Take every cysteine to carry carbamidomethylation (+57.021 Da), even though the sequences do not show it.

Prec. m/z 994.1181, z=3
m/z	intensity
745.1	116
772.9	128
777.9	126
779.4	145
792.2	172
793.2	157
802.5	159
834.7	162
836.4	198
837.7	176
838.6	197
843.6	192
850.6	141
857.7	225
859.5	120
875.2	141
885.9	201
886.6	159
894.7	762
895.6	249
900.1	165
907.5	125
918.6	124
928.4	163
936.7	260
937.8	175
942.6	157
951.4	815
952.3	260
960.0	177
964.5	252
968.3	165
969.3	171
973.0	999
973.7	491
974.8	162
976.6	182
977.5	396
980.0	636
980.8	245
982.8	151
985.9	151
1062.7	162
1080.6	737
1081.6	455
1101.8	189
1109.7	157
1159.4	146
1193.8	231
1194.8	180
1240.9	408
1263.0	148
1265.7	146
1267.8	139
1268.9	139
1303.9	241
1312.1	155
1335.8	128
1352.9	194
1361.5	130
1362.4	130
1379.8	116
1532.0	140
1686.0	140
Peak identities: nothing assigned
Proposed peptide: unassigned

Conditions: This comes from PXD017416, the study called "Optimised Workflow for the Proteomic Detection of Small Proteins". Material from Bacillus subtilis subsp. subtilis str. 168 was analysed. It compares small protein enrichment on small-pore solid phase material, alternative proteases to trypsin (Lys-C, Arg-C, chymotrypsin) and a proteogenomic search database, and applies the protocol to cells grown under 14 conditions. Sample conditions: strain: 168 trp+; material: cells; extract: Lys-C digest; method: LTQ Orbitrap Elite, CID. The digesting enzyme was trypsin. Fragmented by CID. MS2 resolution: low (0.5 m/z tolerance).